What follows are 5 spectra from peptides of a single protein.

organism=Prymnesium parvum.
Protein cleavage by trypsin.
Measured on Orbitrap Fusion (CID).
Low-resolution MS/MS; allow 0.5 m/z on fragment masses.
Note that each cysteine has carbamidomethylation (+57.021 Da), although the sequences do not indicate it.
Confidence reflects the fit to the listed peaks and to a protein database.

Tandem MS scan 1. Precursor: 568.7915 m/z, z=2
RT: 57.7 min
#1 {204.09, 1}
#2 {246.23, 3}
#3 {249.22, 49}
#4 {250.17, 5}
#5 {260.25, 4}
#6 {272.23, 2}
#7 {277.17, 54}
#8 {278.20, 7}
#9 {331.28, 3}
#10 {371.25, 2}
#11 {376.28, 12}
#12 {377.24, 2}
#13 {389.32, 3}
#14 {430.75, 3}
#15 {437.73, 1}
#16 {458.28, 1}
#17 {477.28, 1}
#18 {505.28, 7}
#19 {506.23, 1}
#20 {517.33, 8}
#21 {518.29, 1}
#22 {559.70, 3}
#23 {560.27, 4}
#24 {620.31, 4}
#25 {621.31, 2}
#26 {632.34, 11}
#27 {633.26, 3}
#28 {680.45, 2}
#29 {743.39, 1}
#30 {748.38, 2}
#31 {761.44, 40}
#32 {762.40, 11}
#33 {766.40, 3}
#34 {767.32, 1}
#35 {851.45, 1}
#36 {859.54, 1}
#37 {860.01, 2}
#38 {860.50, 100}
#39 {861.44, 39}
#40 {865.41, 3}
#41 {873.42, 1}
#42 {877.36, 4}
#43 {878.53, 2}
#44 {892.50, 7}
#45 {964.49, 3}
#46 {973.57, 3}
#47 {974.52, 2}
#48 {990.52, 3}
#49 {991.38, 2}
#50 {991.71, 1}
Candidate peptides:
- YLVEDGAEIK (prob. 99%)
Fragment matches:
#1 {204.09, 1} ?
#2 {246.23, 3} ?
#3 {249.22, 49} a2
#4 {250.17, 5} ?
#5 {260.25, 4} y2
#6 {272.23, 2} ?
#7 {277.17, 54} b2
#8 {278.20, 7} ?
#9 {331.28, 3} ?
#10 {371.25, 2} ?
#11 {376.28, 12} b3
#12 {377.24, 2} b3 iso1
#13 {389.32, 3} y3
#14 {430.75, 3} y8++
#15 {437.73, 1} ?
#16 {458.28, 1} ?
#17 {477.28, 1} ?
#18 {505.28, 7} b4
#19 {506.23, 1} b4 iso1
#20 {517.33, 8} y5
#21 {518.29, 1} y5 iso1
#22 {559.70, 3} ?
#23 {560.27, 4} ?
#24 {620.31, 4} b5
#25 {621.31, 2} b5 iso1
#26 {632.34, 11} y6
#27 {633.26, 3} y6 iso1
#28 {680.45, 2} ?
#29 {743.39, 1} ?
#30 {748.38, 2} b7
#31 {761.44, 40} y7
#32 {762.40, 11} y7 iso1
#33 {766.40, 3} ?
#34 {767.32, 1} ?
#35 {851.45, 1} ?
#36 {859.54, 1} ?
#37 {860.01, 2} ?
#38 {860.50, 100} y8
#39 {861.44, 39} y8 iso1
#40 {865.41, 3} ?
#41 {873.42, 1} ?
#42 {877.36, 4} b8
#43 {878.53, 2} b8 iso1
#44 {892.50, 7} ?
#45 {964.49, 3} ?
#46 {973.57, 3} y9
#47 {974.52, 2} y9 iso1
#48 {990.52, 3} b9
#49 {991.38, 2} b9 iso1
#50 {991.71, 1} ?

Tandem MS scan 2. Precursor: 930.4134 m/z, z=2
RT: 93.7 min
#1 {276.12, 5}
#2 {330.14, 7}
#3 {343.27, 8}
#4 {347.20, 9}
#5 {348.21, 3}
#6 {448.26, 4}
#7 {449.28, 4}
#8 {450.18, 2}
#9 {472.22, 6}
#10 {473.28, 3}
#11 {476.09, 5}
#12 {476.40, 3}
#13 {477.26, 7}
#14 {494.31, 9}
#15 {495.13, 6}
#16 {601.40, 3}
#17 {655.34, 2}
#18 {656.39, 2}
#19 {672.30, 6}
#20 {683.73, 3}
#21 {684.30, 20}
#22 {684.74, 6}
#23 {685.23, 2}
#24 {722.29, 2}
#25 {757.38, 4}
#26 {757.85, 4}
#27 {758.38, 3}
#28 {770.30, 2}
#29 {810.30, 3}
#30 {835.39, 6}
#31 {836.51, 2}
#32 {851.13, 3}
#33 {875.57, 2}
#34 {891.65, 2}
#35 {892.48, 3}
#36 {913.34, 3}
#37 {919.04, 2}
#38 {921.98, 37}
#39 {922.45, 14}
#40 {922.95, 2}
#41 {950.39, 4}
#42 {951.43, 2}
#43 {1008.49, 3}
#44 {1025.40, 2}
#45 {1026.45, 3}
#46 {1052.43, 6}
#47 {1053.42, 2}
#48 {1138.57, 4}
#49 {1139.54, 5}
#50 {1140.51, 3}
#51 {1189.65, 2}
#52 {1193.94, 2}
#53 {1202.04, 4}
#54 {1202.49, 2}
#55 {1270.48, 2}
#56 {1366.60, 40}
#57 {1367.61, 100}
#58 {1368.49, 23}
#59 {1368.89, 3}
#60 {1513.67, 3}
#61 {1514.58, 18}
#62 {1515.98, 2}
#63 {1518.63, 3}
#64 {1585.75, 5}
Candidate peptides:
- QFAFPMSTDYAEEPAR (prob. 99%)
Fragment matches:
#1 {276.12, 5} b2
#2 {330.14, 7} b3-NH3
#3 {343.27, 8} y3
#4 {347.20, 9} b3
#5 {348.21, 3} ?
#6 {448.26, 4} ?
#7 {449.28, 4} ?
#8 {450.18, 2} ?
#9 {472.22, 6} y4
#10 {473.28, 3} ?
#11 {476.09, 5} ?
#12 {476.40, 3} ?
#13 {477.26, 7} b4-NH3
#14 {494.31, 9} b4
#15 {495.13, 6} ?
#16 {601.40, 3} y5
#17 {655.34, 2} y6-NH3
#18 {656.39, 2} ?
#19 {672.30, 6} y6
#20 {683.73, 3} ?
#21 {684.30, 20} ?
#22 {684.74, 6} ?
#23 {685.23, 2} ?
#24 {722.29, 2} b6
#25 {757.38, 4} y13++
#26 {757.85, 4} ?
#27 {758.38, 3} ?
#28 {770.30, 2} ?
#29 {810.30, 3} ?
#30 {835.39, 6} y7
#31 {836.51, 2} y7 iso1
#32 {851.13, 3} ?
#33 {875.57, 2} ?
#34 {891.65, 2} ?
#35 {892.48, 3} b8-H2O
#36 {913.34, 3} ?
#37 {919.04, 2} ?
#38 {921.98, 37} ?
#39 {922.45, 14} ?
#40 {922.95, 2} ?
#41 {950.39, 4} y8
#42 {951.43, 2} y8 iso1
#43 {1008.49, 3} b9-NH3
#44 {1025.40, 2} b9
#45 {1026.45, 3} ?
#46 {1052.43, 6} ?
#47 {1053.42, 2} ?
#48 {1138.57, 4} y10
#49 {1139.54, 5} ?
#50 {1140.51, 3} ?
#51 {1189.65, 2} ?
#52 {1193.94, 2} ?
#53 {1202.04, 4} ?
#54 {1202.49, 2} ?
#55 {1270.48, 2} ?
#56 {1366.60, 40} y12
#57 {1367.61, 100} ?
#58 {1368.49, 23} ?
#59 {1368.89, 3} ?
#60 {1513.67, 3} y13
#61 {1514.58, 18} ?
#62 {1515.98, 2} ?
#63 {1518.63, 3} ?
#64 {1585.75, 5} ?

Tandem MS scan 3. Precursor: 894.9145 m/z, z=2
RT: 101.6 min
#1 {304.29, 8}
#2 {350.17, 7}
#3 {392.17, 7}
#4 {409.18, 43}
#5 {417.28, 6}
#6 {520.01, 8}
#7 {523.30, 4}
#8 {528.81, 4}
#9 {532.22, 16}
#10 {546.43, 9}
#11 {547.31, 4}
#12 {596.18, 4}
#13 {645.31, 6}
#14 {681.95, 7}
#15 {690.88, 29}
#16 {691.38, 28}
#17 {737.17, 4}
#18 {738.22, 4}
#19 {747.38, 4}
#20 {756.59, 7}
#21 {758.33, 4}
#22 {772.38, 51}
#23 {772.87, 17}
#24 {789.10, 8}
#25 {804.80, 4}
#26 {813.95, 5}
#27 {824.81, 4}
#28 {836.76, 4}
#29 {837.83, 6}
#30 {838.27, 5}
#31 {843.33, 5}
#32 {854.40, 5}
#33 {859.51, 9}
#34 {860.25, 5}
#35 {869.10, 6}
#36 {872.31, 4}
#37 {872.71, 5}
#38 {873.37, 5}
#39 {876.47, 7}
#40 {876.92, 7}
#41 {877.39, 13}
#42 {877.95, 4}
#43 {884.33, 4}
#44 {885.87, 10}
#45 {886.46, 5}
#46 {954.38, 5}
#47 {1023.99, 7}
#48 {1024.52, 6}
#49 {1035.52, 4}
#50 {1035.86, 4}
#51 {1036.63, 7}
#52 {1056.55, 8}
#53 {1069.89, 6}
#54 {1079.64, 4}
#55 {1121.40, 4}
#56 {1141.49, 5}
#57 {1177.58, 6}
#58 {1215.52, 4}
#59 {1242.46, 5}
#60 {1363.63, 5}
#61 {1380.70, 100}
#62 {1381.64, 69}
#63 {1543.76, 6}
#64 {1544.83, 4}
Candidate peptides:
- NMYPTM[+15.9949]YNLLDIER (prob. 99%)
Fragment matches:
#1 {304.29, 8} y2
#2 {350.17, 7} ?
#3 {392.17, 7} b3-NH3
#4 {409.18, 43} b3
#5 {417.28, 6} y3
#6 {520.01, 8} ?
#7 {523.30, 4} ?
#8 {528.81, 4} ?
#9 {532.22, 16} y4
#10 {546.43, 9} ?
#11 {547.31, 4} ?
#12 {596.18, 4} ?
#13 {645.31, 6} y5
#14 {681.95, 7} ?
#15 {690.88, 29} y11++
#16 {691.38, 28} ?
#17 {737.17, 4} ?
#18 {738.22, 4} ?
#19 {747.38, 4} ?
#20 {756.59, 7} ?
#21 {758.33, 4} y6
#22 {772.38, 51} y12++
#23 {772.87, 17} ?
#24 {789.10, 8} ?
#25 {804.80, 4} ?
#26 {813.95, 5} ?
#27 {824.81, 4} ?
#28 {836.76, 4} ?
#29 {837.83, 6} ?
#30 {838.27, 5} ?
#31 {843.33, 5} ?
#32 {854.40, 5} y7-H2O
#33 {859.51, 9} ?
#34 {860.25, 5} ?
#35 {869.10, 6} ?
#36 {872.31, 4} ?
#37 {872.71, 5} ?
#38 {873.37, 5} ?
#39 {876.47, 7} ?
#40 {876.92, 7} ?
#41 {877.39, 13} ?
#42 {877.95, 4} ?
#43 {884.33, 4} ?
#44 {885.87, 10} precursor-H2O++
#45 {886.46, 5} ?
#46 {954.38, 5} ?
#47 {1023.99, 7} ?
#48 {1024.52, 6} ?
#49 {1035.52, 4} y8
#50 {1035.86, 4} ?
#51 {1036.63, 7} ?
#52 {1056.55, 8} ?
#53 {1069.89, 6} ?
#54 {1079.64, 4} ?
#55 {1121.40, 4} ?
#56 {1141.49, 5} ?
#57 {1177.58, 6} ?
#58 {1215.52, 4} ?
#59 {1242.46, 5} ?
#60 {1363.63, 5} y11-NH3
#61 {1380.70, 100} y11
#62 {1381.64, 69} y11 iso1
#63 {1543.76, 6} y12
#64 {1544.83, 4} y12 iso1

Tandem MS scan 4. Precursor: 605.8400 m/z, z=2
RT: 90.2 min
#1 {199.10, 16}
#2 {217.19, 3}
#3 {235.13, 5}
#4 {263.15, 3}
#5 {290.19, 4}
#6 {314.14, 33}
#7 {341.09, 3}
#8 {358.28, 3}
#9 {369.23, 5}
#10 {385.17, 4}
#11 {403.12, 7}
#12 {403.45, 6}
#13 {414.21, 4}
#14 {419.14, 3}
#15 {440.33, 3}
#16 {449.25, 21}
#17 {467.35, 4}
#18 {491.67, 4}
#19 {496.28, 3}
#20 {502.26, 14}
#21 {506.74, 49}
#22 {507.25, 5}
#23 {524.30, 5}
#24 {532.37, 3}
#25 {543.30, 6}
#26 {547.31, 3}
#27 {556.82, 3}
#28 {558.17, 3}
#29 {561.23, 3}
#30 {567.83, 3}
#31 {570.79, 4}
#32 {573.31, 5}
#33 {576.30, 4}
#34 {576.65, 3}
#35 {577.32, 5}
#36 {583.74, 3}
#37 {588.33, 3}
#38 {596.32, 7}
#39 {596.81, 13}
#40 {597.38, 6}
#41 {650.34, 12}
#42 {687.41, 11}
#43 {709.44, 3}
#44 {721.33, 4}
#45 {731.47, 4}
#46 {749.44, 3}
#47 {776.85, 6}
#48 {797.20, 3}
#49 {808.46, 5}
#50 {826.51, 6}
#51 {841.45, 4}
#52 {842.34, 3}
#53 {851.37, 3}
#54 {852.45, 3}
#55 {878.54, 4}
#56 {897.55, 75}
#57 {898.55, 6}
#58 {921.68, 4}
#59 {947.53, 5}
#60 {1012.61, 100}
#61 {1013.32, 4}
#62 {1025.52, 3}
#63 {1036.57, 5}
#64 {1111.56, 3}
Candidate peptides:
- VVDPINAVLDR (prob. 99%)
Fragment matches:
#1 {199.10, 16} b2
#2 {217.19, 3} ?
#3 {235.13, 5} ?
#4 {263.15, 3} ?
#5 {290.19, 4} y2
#6 {314.14, 33} b3
#7 {341.09, 3} ?
#8 {358.28, 3} ?
#9 {369.23, 5} ?
#10 {385.17, 4} ?
#11 {403.12, 7} ?
#12 {403.45, 6} ?
#13 {414.21, 4} ?
#14 {419.14, 3} ?
#15 {440.33, 3} ?
#16 {449.25, 21} y8++
#17 {467.35, 4} ?
#18 {491.67, 4} ?
#19 {496.28, 3} a5
#20 {502.26, 14} y4
#21 {506.74, 49} y9++
#22 {507.25, 5} ?
#23 {524.30, 5} b5
#24 {532.37, 3} ?
#25 {543.30, 6} ?
#26 {547.31, 3} ?
#27 {556.82, 3} ?
#28 {558.17, 3} ?
#29 {561.23, 3} ?
#30 {567.83, 3} ?
#31 {570.79, 4} ?
#32 {573.31, 5} y5
#33 {576.30, 4} ?
#34 {576.65, 3} ?
#35 {577.32, 5} ?
#36 {583.74, 3} ?
#37 {588.33, 3} ?
#38 {596.32, 7} ?
#39 {596.81, 13} precursor-H2O++
#40 {597.38, 6} ?
#41 {650.34, 12} ?
#42 {687.41, 11} y6
#43 {709.44, 3} b7
#44 {721.33, 4} ?
#45 {731.47, 4} ?
#46 {749.44, 3} ?
#47 {776.85, 6} ?
#48 {797.20, 3} ?
#49 {808.46, 5} b8
#50 {826.51, 6} ?
#51 {841.45, 4} ?
#52 {842.34, 3} ?
#53 {851.37, 3} ?
#54 {852.45, 3} ?
#55 {878.54, 4} ?
#56 {897.55, 75} y8
#57 {898.55, 6} y8 iso1
#58 {921.68, 4} b9
#59 {947.53, 5} ?
#60 {1012.61, 100} y9
#61 {1013.32, 4} ?
#62 {1025.52, 3} ?
#63 {1036.57, 5} b10
#64 {1111.56, 3} y10

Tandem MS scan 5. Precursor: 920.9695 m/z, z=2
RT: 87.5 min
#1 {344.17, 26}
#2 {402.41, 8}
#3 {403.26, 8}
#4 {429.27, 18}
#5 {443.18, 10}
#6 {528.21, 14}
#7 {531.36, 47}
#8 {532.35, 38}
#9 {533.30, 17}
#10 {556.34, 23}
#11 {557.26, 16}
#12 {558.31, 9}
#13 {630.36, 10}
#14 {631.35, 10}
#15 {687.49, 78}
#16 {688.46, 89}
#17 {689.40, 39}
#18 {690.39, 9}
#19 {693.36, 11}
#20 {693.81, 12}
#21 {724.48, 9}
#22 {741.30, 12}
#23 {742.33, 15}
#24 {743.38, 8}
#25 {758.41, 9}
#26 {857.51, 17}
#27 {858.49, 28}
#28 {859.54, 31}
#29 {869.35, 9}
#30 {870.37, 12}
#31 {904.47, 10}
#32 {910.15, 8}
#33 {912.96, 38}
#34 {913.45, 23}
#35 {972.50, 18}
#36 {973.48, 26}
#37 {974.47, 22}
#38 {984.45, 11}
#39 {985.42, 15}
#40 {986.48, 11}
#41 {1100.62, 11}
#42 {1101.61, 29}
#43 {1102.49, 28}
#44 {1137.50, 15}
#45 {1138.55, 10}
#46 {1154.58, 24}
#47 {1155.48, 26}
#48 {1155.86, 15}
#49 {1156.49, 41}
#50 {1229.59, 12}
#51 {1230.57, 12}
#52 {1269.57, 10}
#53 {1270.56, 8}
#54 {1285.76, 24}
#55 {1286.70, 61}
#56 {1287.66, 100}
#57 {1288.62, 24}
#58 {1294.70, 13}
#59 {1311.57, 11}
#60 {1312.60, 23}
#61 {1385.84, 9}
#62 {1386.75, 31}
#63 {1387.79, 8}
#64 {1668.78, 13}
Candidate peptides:
- LDDIVGQQDGIGVENLR (prob. 99%)
Fragment matches:
#1 {344.17, 26} b3
#2 {402.41, 8} y3
#3 {403.26, 8} ?
#4 {429.27, 18} a4 or y8++
#5 {443.18, 10} ?
#6 {528.21, 14} ?
#7 {531.36, 47} y4
#8 {532.35, 38} ?
#9 {533.30, 17} ?
#10 {556.34, 23} b5
#11 {557.26, 16} ?
#12 {558.31, 9} ?
#13 {630.36, 10} y5
#14 {631.35, 10} ?
#15 {687.49, 78} y6
#16 {688.46, 89} ?
#17 {689.40, 39} ?
#18 {690.39, 9} ?
#19 {693.36, 11} ?
#20 {693.81, 12} ?
#21 {724.48, 9} b7-NH3
#22 {741.30, 12} b7
#23 {742.33, 15} ?
#24 {743.38, 8} ?
#25 {758.41, 9} ?
#26 {857.51, 17} y8
#27 {858.49, 28} ?
#28 {859.54, 31} ?
#29 {869.35, 9} b8
#30 {870.37, 12} ?
#31 {904.47, 10} ?
#32 {910.15, 8} ?
#33 {912.96, 38} precursor-NH3++
#34 {913.45, 23} ?
#35 {972.50, 18} y9
#36 {973.48, 26} ?
#37 {974.47, 22} ?
#38 {984.45, 11} b9
#39 {985.42, 15} ?
#40 {986.48, 11} ?
#41 {1100.62, 11} y10
#42 {1101.61, 29} ?
#43 {1102.49, 28} ?
#44 {1137.50, 15} b11-NH3
#45 {1138.55, 10} b11-NH3 iso1
#46 {1154.58, 24} b11
#47 {1155.48, 26} ?
#48 {1155.86, 15} ?
#49 {1156.49, 41} ?
#50 {1229.59, 12} ?
#51 {1230.57, 12} ?
#52 {1269.57, 10} ?
#53 {1270.56, 8} ?
#54 {1285.76, 24} y12
#55 {1286.70, 61} ?
#56 {1287.66, 100} ?
#57 {1288.62, 24} ?
#58 {1294.70, 13} ?
#59 {1311.57, 11} ?
#60 {1312.60, 23} ?
#61 {1385.84, 9} ?
#62 {1386.75, 31} ?
#63 {1387.79, 8} ?
#64 {1668.78, 13} ?

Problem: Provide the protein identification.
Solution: Acetyl-CoA carboxylase (AB1Y20_014521, A0AB34IBJ9).